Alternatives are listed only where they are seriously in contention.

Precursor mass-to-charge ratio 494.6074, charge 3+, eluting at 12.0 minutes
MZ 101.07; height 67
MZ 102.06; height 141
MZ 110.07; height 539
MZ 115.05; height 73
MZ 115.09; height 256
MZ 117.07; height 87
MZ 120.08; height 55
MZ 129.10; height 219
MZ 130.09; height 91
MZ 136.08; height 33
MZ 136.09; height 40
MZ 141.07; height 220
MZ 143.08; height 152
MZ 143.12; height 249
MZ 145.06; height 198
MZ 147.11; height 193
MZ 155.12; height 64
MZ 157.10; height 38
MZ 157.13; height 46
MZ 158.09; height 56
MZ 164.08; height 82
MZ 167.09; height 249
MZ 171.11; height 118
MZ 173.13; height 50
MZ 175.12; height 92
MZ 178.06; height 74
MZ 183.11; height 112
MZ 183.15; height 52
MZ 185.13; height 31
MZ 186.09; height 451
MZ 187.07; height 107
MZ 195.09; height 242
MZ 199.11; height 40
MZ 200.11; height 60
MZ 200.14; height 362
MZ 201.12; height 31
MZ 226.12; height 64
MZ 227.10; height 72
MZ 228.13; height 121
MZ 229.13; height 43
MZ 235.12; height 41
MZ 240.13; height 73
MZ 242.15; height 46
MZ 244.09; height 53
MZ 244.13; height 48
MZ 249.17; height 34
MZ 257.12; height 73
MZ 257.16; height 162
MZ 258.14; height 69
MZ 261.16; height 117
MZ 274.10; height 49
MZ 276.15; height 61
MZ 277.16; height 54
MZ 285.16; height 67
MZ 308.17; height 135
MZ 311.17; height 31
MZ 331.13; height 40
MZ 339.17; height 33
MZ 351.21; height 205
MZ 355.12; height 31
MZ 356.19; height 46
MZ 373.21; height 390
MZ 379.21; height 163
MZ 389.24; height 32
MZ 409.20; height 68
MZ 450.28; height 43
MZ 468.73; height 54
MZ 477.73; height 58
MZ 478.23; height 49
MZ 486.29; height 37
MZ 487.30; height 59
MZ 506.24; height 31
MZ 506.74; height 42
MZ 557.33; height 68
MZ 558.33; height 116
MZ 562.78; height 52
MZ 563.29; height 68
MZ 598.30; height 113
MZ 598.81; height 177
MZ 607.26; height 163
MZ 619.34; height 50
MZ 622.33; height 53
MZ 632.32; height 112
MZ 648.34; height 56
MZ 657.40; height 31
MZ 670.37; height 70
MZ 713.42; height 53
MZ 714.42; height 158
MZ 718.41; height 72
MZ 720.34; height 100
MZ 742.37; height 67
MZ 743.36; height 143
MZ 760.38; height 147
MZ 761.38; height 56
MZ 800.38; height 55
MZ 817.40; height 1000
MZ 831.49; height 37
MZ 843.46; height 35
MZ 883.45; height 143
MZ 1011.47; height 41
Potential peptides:
1. AAGLSNHIVASTVNK 0.85
Elemental formula: C63H108N20O21 | Theoretical neutral mass: 1480.7998 Da | Precursor error: +0.4 ppm | Explained intensity: 17% | Backbone bonds with an ion: 7 of 14 | Protein's organism: Saccharomyces cerevisiae
Ions assigned:
immonium H	110.07
a2+	115.09
y1-H2O+	129.10
y1-NH3+	130.09
b2+	143.08
y1+	147.11
b3+	200.11
y2-NH3+	244.13
y2+	261.16
y6+	619.34
y13++	670.37
y7+	718.41
y8+	831.49

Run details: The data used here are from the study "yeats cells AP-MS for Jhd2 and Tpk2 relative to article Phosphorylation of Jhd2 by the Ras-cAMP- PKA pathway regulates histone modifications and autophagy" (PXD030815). Sample: Saccharomyces cerevisiae. Experimental condition: material: affinity-purified protein complexes from cell lysate; medium: YPD rich medium; time: grown to OD600 1.0; extract: anti-FLAG or IgG bead affinity purification, on-bead trypsin digest. Proteolysis was carried out with trypsin. Note that the data were acquired on Q Exactive HF with HCD fragmentation.